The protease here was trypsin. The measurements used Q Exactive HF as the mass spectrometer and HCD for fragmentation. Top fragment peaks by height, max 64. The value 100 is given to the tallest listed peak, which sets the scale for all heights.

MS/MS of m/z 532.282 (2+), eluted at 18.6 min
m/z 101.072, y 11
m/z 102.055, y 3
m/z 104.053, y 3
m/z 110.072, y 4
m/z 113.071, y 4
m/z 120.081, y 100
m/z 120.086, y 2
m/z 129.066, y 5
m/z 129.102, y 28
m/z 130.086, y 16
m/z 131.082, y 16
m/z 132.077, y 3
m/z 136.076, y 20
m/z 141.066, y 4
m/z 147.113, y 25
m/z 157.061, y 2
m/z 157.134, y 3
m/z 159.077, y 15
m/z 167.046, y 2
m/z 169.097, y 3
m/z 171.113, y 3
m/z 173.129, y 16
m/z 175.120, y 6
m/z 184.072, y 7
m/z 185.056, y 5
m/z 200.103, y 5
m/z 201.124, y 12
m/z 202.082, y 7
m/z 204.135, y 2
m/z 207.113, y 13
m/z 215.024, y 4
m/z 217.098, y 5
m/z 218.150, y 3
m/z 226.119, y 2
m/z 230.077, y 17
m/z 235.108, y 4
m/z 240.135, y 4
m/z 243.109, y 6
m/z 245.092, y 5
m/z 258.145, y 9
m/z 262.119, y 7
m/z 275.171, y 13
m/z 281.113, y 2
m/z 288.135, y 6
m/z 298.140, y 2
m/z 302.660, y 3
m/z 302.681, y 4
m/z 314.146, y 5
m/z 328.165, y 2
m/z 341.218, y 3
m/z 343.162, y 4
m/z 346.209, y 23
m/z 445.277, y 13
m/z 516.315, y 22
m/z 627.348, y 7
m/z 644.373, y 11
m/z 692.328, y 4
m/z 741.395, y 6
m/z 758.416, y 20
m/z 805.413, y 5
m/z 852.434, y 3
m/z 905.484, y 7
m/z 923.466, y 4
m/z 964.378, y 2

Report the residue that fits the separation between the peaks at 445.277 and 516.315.
Subtraction gives 71.038, which matches the residue mass of alanine (A) (71.037).

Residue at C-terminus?
Lysine (K)

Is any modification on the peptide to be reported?
Negative.

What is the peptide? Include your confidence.
ASFNQAVAGAK (0.99)

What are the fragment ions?
101.07: Q immonium, 120.08: F immonium, 129.07: AG internal, 129.10: y(1)-H2O+, 130.09: y(1)-NH3+, 131.08: a(2)+, 141.07: b(2)-H2O+, 147.11: y(1)+, 159.08: b(2)+, 171.11: AV internal, 200.10: QA internal, 201.12: y(2)-NH3+, 207.11: SF-CO internal, 217.10: SF-H2O internal, 218.15: y(2)+, 235.11: SF internal, 243.11: NQ internal, 258.15: y(3)-NH3+, 262.12: FN internal, 275.17: y(3)+, 288.14: b(3)-H2O+, 314.15: NQA internal, 346.21: y(4)+, 445.28: y(5)+, 516.32: y(6)+, 627.35: y(7)-NH3+, 644.37: y(7)+, 741.40: y(8)-NH3+, 758.42: y(8)+, 905.48: y(9)+

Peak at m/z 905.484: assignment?
m/z: 905.484 | Ion: y(9)+ | Description: the last 9 residues (FNQAVAGAK), charge 1+